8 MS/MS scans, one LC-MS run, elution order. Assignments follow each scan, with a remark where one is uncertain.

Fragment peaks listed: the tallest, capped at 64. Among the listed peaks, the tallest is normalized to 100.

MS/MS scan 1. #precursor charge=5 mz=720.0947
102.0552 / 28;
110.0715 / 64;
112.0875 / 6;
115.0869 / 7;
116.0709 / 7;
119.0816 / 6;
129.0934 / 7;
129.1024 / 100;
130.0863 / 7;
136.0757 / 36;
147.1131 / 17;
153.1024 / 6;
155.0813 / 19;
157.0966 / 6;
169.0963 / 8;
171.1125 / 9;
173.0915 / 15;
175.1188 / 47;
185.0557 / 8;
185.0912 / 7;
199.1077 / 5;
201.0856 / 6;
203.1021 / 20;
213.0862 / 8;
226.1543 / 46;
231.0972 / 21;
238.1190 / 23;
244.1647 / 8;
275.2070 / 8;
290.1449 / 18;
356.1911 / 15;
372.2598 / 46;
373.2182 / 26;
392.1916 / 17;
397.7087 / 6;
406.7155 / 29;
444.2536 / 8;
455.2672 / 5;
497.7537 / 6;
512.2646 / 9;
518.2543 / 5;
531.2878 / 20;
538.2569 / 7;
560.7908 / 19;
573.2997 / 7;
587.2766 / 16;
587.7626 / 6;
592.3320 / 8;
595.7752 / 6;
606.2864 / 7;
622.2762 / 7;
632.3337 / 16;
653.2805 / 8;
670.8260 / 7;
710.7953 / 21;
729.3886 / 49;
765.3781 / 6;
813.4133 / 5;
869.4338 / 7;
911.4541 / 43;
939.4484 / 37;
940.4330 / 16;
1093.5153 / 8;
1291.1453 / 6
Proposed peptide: LANRHNQGDS[Phospho]DDDVEETHPMDGNDSDYDPKK picked at isotope +2
Probability: 90%
Mods: phosphorylation on S10
Molecular formula: C141H213N44O63PS
Protein match: REST corepressor 3 (RCOR3, Q9P2K3)
Residues whose order the peaks leave open: L1-R4, N6-S25, D26-D28
Annotation:
ion	m/z
imm. E	102.0552
imm. H	110.0715
imm. R-NH3	112.0875
y1-H2O+	129.1024
y1-NH3+	130.0863
imm. Y	136.0757
y1+	147.1131
y2+	275.2070
y3+	372.2598
b4+	455.2672
b10-H3PO4++	538.2569
b5+	592.3320
b11-H3PO4++	595.7752
y5-H2O+	632.3337
b12-H3PO4++	653.2805
b13-H3PO4++	710.7953
y6+	765.3781

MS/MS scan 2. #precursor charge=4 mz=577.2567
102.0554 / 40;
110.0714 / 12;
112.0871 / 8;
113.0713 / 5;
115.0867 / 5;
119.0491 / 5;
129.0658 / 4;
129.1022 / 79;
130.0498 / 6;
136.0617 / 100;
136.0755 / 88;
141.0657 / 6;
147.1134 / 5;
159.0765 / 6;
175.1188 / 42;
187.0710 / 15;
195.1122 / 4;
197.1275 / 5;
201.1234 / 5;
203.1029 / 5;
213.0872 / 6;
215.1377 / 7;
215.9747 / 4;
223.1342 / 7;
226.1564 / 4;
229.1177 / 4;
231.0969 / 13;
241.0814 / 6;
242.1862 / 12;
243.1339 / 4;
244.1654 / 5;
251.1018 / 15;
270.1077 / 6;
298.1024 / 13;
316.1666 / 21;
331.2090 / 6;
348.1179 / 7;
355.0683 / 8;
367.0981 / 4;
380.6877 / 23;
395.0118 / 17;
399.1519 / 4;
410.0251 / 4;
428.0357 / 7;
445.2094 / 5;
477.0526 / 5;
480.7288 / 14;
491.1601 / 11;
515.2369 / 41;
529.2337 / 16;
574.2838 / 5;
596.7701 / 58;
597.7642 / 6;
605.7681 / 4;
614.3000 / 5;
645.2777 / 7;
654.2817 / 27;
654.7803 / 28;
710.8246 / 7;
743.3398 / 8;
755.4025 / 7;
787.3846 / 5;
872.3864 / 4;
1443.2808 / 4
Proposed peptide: LKTEEGEIDYS[Phospho]AEEGENRR picked at isotope +1
Probability: 98%
Mods: phosphorylation on S11
Molecular formula: C91H146N27O41P
Protein match: Heterogeneous nuclear ribonucleoprotein L-like (HNRNPLL, Q8WVV9)
Residues whose order the peaks leave open: L1-K2, T3-E7, I8-S11, G15-E16, N17-R18
Annotation:
ion	m/z
imm. E	102.0554
imm. R-NH3	112.0871
imm. Y	136.0755
y1+	175.1188
y3++	223.1342
b2+	242.1862
y5++	316.1666
y6++	380.6877
y7++	445.2094
y8++	480.7288
y9-H3PO4++	515.2369
y10-H3PO4++	596.7701
y5-NH3+	614.3000
y11-H3PO4++	654.2817
y11-H3PO4++ isotope	654.7803
y12-H3PO4++	710.8246
y6-NH3+	743.3398
b7+	787.3846
y7-NH3+	872.3864

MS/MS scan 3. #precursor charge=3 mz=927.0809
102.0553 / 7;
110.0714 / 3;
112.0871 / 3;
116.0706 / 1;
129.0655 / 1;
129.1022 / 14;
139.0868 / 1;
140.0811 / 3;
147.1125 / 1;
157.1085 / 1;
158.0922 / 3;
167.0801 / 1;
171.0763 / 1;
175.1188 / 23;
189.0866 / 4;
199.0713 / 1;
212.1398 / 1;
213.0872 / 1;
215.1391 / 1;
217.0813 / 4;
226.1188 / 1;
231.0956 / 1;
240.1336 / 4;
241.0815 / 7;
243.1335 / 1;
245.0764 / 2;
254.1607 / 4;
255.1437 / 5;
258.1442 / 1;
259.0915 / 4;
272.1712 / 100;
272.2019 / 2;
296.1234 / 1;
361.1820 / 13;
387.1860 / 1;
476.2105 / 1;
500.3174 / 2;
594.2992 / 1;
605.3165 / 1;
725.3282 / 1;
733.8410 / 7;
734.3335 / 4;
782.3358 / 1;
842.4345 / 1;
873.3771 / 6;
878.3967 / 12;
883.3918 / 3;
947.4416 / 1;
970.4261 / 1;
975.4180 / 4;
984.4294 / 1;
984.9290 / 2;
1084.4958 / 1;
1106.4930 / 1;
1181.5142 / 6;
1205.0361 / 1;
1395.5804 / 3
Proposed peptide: SESGTDLREHS[Phospho]PSESEKEVVGADPR picked at isotope +1
Probability: 40%
Competing matches: SES[Phospho]GTDLREHSPSESEKEVVGADPR picked at isotope +1 - 15%; SESGTDLREHSPSES[Phospho]EKEVVGADPR picked at isotope +1 - 15%; SESGTDLREHSPS[Phospho]ESEKEVVGADPR picked at isotope +1 - 10%
Annotation, taking the likeliest candidate:
ion	m/z
imm. E	102.0553
imm. H	110.0714
imm. R-NH3	112.0871
GA internal	129.0655
y1-H2O+	157.1085
y1-NH3+	158.0922
y1+	175.1188
a2+	189.0866
b2-H2O+	199.0713
DP internal	213.0872
b2+	217.0813
EK-H2O internal	240.1336
y2-H2O+	254.1607
y2-NH3+	255.1437
EK internal	258.1442
y2+	272.1712
EKE internal	387.1860
y8+	842.4345
b18-H3PO4++	984.4294
b18-H3PO4++ isotope	984.9290
b11-H3PO4+	1181.5142
b23-H3PO4++	1205.0361

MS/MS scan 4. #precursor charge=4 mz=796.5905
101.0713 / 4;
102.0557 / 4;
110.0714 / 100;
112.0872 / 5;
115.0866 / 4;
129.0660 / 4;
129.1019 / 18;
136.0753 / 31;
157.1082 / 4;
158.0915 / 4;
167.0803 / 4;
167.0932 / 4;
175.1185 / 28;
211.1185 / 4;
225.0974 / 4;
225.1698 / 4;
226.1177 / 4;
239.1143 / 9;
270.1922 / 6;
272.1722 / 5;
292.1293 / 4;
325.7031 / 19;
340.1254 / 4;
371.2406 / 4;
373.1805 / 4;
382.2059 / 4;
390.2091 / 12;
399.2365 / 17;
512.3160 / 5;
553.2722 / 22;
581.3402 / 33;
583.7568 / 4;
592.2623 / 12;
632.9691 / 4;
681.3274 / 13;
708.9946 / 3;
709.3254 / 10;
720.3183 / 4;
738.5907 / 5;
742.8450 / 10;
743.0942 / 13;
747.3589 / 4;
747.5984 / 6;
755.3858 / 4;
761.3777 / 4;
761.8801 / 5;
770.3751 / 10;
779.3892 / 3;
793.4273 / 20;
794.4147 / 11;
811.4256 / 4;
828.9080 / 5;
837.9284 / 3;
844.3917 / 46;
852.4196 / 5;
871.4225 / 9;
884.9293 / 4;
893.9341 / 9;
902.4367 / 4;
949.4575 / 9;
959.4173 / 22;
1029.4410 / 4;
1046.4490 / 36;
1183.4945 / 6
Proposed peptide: RLEIS[Phospho]PDSS[Phospho]PERAHYTHSDYQYSQR picked at isotope +1
Probability: 30%
Competing matches: RLEIS[Phospho]PDSSPERAHY[Phospho]THSDYQYSQR picked at isotope +1 - 30%; RLEISPDSS[Phospho]PERAHY[Phospho]THSDYQYSQR picked at isotope +1 - 10%; RLEIS[Phospho]PDS[Phospho]SPERAHYTHSDYQYSQR picked at isotope +1 - 10%
Annotation, taking the likeliest candidate:
ion	m/z
imm. Q	101.0713
imm. E	102.0557
imm. H	110.0714
imm. R-NH3	112.0872
imm. Y	136.0753
y1-H2O+	157.1082
y1-NH3+	158.0915
y1+	175.1185
TH-CO internal	211.1185
HS internal	225.0974
TH internal	239.1143
b2+	270.1922
YQ internal	292.1293
HSD internal	340.1254
a3+	371.2406
y3-NH3+	373.1805
b3-NH3+	382.2059
y3+	390.2091
b3+	399.2365
b4+	512.3160
y4+	553.2722
b5-H3PO4+	581.3402
y9++	592.2623
y5+	681.3274
b7-H3PO4+	793.4273
y6+	844.3917
y7+	959.4173
y8+	1046.4490
y9+	1183.4945

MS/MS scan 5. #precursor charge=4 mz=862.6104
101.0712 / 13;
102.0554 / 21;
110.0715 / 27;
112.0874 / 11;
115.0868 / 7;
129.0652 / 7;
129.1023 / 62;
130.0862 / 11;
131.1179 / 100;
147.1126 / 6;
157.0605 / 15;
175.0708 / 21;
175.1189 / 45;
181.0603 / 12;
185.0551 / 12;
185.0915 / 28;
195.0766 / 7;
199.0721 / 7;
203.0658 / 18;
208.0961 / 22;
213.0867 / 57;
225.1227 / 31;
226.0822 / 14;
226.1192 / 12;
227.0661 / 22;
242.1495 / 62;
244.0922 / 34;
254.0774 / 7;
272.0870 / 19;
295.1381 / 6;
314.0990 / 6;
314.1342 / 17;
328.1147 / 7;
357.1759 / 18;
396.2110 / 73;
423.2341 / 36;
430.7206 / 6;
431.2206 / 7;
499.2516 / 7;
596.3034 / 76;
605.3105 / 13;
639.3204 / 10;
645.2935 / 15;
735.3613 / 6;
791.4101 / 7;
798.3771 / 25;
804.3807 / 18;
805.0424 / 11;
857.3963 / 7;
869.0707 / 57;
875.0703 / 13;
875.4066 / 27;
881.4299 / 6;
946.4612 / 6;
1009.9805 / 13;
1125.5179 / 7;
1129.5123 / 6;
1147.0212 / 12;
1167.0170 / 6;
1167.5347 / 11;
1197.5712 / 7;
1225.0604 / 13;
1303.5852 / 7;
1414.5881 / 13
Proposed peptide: LQDSSDPDTGSEEEGSSRLS[Phospho]PPHS[Phospho]PRDFTR picked at isotope +1
Probability: 35%
Competing matches: LQDSSDPDTGS[Phospho]EEEGSSRLSPPHS[Phospho]PRDFTR picked at isotope +1 - 20%; LQDSSDPDTGSEEEGS[Phospho]SRLSPPHS[Phospho]PRDFTR picked at isotope +1 - 15%; LQDSSDPDTGSEEEGSS[Phospho]RLSPPHS[Phospho]PRDFTR picked at isotope +1 - 10%
Annotation, taking the likeliest candidate:
ion	m/z
imm. Q	101.0712
imm. E	102.0554
imm. H	110.0715
imm. R-NH3	112.0874
y1+	175.1189
b2-NH3+	225.1227
b2+	242.1495
PDT internal	314.1342
DPD internal	328.1147
b3+	357.1759
y6++	396.2110
y3+	423.2341
y7-H3PO4++	430.7206
y7-H3PO4++ isotope	431.2206
y8-H3PO4++	499.2516
y10-H3PO4++	596.3034
y10++	645.2935
y6+	791.4101
y20-H3PO4++	1167.0170

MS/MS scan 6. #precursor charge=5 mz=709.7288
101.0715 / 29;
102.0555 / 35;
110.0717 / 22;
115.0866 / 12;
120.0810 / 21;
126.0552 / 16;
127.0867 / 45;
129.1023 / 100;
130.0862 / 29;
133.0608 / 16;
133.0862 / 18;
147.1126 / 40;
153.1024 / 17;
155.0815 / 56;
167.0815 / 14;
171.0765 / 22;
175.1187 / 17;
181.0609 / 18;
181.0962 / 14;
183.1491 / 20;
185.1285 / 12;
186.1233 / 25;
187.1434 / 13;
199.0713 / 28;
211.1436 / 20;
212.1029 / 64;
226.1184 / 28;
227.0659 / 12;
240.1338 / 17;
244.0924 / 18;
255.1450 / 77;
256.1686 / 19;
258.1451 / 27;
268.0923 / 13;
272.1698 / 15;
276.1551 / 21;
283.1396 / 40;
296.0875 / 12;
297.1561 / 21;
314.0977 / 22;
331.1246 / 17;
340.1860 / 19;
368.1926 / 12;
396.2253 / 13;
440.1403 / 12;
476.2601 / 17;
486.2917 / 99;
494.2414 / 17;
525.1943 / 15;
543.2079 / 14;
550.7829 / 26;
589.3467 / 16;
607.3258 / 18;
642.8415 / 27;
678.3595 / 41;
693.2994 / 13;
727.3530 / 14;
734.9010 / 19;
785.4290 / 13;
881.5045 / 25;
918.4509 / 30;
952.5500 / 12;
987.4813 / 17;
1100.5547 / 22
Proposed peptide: GPGAPGLAHLQES[Phospho]QAGS[Phospho]DTDVEEGKAPQAVPLEK picked at isotope +1
Probability: 55%
Competing matches: GPGAPGLAHLQES[Phospho]QAGSDT[Phospho]DVEEGKAPQAVPLEK picked at isotope +1 - 25%; GPGAPGLAHLQESQAGS[Phospho]DT[Phospho]DVEEGKAPQAVPLEK picked at isotope +1 - 10%
Protein match: Mediator of DNA damage checkpoint protein 1 (MDC1, Q14676)
Annotation, taking the likeliest candidate:
ion	m/z
imm. Q	101.0715
imm. E	102.0555
imm. H	110.0717
a2+	127.0867
y1-H2O+	129.1023
y1-NH3+	130.0862
y1+	147.1126
b2+	155.0815
b3+	212.1029
PGA internal	226.1184
a4+	255.1450
y2-H2O+	258.1451
y2+	276.1551
b4+	283.1396
APQ internal	297.1561
PLE internal	340.1860
APQA internal	368.1926
PQAV internal	396.2253
PGLAH internal	476.2601
y4+	486.2917
PGLAHL internal	589.3467
y8+	881.5045
y9+	952.5500

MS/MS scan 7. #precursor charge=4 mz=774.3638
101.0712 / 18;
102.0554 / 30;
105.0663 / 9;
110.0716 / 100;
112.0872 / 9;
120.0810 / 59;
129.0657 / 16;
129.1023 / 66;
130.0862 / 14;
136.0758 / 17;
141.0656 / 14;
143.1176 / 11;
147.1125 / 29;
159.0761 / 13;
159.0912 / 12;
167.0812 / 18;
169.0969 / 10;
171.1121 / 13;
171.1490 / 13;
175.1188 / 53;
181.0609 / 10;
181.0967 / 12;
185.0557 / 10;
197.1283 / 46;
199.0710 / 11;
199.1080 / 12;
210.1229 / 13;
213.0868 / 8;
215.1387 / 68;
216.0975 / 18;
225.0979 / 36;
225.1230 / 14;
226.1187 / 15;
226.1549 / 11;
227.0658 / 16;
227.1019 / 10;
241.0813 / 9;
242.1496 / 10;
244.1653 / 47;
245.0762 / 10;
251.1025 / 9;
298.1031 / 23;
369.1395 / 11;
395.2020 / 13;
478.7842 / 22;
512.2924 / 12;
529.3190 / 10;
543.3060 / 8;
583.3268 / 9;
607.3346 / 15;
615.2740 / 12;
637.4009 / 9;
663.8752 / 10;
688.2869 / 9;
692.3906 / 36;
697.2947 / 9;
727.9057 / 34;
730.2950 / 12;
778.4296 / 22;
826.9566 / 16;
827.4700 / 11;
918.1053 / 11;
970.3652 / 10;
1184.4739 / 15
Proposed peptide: ELDDDERDVDAS[Phospho]PTAGLQEAATLAPTRR picked at isotope +2
Probability: 90%
Mods: phosphorylation on S12
Molecular formula: C123H203N38O53P
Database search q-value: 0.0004
Protein match: Piezo-type mechanosensitive ion channel component 1 (PIEZO1, Q92508)
Residues whose order the peaks leave open: E1-S12, A20-A24, P25-R27
Annotation:
ion	m/z
imm. Q	101.0712
a1+	102.0554
imm. R-NH3	112.0872
y1+	175.1188
a2+	215.1387
b2-H2O+	225.1230
AGL internal	242.1496
y9++	478.7842
y4-NH3+	512.2924
y4+	529.3190
y10++	543.3060
y5-NH3+	583.3268
y11++	607.3346
y12++	663.8752
y13++	692.3906
y14++	727.9057
y15++	778.4296
y16++	826.9566
b8-H2O+	970.3652
b10-H2O+	1184.4739

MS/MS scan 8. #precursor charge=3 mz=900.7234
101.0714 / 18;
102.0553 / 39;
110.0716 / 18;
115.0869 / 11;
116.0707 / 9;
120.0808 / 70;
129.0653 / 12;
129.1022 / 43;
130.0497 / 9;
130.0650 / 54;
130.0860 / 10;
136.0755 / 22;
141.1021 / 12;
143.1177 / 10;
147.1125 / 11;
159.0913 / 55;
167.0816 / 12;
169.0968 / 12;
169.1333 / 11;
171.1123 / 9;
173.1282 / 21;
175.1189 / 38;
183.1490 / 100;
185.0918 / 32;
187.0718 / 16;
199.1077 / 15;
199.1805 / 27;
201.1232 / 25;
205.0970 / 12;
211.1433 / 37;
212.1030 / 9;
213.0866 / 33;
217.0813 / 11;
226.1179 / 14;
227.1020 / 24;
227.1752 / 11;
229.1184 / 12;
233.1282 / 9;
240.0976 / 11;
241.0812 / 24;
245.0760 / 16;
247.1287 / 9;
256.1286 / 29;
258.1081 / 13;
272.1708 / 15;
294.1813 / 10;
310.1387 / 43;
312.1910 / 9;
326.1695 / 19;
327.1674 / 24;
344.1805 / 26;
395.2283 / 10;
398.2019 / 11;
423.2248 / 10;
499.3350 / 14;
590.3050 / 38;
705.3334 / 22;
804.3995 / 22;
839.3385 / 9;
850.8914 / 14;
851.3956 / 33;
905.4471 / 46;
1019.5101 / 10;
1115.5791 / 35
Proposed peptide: ILDEDS[Phospho]WSDGEQEPITVDQTWR picked at isotope +1
Probability: 50%
Competing matches: ILDEDSWS[Phospho]DGEQEPITVDQTWR picked at isotope +1 - 40%
Protein match: KAT8 regulatory NSL complex subunit 2 (KANSL2, Q9H9L4)
Annotation, taking the likeliest candidate:
ion	m/z
imm. Q	101.0714
imm. E	102.0553
imm. W	159.0913
y1+	175.1189
a2+	199.1805
b2+	227.1752
PIT-H2O internal	294.1813
PIT internal	312.1910
y4+	590.3050
y5+	705.3334
y6+	804.3995
y7+	905.4471
y9+	1115.5791

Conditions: Sampled organism(s): Homo sapiens. The sample: health: multiple myeloma; strain: MM.1S; extract: phosphopeptide enrichment (Fe3+-IMAC). Protease: trypsin. Instrument: Q Exactive Plus (fragmentation by HCD).